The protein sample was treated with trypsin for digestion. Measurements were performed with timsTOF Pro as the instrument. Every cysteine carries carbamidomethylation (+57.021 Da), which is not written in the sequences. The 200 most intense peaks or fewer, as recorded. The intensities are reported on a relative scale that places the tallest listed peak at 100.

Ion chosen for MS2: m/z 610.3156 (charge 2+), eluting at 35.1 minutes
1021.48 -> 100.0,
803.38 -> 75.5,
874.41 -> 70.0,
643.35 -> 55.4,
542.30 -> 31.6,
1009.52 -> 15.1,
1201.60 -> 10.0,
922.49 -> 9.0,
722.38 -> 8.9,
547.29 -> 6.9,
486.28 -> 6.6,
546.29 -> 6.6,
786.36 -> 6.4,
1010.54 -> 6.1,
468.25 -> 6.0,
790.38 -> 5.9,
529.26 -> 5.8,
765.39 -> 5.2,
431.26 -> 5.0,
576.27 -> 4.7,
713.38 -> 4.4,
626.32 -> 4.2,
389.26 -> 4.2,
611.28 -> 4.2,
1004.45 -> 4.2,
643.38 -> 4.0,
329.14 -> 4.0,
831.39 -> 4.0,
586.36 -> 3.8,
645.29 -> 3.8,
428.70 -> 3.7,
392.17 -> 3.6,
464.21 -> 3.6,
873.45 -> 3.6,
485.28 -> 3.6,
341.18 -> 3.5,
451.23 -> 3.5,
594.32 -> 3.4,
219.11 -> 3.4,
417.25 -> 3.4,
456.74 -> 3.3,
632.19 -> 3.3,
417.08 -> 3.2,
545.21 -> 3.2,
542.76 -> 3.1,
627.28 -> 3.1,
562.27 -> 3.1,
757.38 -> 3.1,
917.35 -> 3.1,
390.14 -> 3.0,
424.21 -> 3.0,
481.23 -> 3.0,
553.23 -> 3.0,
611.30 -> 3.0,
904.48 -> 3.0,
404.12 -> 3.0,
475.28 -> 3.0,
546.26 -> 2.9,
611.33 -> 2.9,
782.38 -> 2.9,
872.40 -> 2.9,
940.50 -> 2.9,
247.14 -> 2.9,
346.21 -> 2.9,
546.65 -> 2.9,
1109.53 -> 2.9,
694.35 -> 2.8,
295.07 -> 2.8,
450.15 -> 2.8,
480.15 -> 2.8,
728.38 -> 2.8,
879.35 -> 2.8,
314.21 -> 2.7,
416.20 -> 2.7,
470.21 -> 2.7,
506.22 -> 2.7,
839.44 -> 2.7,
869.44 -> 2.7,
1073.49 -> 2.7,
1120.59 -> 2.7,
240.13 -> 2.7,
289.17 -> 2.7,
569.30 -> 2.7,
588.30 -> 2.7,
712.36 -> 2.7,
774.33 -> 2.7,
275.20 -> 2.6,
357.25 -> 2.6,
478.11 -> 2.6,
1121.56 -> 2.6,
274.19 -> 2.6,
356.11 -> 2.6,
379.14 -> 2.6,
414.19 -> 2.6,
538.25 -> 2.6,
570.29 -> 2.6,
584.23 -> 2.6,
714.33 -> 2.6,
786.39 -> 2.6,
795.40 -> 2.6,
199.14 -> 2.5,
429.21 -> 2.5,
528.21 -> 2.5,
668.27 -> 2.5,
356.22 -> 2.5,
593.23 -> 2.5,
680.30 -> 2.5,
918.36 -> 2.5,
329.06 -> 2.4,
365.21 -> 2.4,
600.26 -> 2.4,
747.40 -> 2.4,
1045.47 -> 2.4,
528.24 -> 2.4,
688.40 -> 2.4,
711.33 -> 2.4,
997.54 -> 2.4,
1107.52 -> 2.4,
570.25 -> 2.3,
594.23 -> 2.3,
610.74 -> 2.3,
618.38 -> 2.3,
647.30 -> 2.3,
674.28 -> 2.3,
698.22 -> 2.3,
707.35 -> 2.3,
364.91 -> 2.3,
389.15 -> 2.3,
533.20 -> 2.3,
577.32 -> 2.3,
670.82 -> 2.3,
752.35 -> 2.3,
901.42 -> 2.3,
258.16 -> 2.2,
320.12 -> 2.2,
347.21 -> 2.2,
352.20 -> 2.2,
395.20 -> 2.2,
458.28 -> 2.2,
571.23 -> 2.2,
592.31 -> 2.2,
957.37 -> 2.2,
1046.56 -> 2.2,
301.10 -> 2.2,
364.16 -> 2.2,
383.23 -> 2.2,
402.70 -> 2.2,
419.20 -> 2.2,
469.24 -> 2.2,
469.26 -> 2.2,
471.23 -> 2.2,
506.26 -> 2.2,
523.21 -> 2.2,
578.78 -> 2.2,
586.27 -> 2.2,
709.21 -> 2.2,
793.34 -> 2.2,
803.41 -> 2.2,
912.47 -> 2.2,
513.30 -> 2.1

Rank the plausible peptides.
VVFACTGPVNR (99%)

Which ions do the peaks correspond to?
| m/z | ion |
|---|---|
| 199.14 | b2 |
| 346.21 | b3 |
| 379.14 | int. FAC |
| 390.14 | int. ACTG |
| 417.25 | b4 |
| 428.70 | y8-H2O^2 |
| 468.25 | y4-NH3 |
| 469.26 | y4-NH3 13C |
| 485.28 | y4 |
| 542.30 | y5 |
| 626.32 | y6-NH3 |
| 643.35 | y6 |
| 786.36 | y7-NH3 |
| 803.38 | y7 |
| 874.41 | y8 |
| 1004.45 | y9-NH3 |
| 1021.48 | y9 |

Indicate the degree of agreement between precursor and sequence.
From the calculated m/z, 610.3162, an error of -1.0 ppm follows.

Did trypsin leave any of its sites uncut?
Count: 0.

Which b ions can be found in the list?
b2, b3 and b4.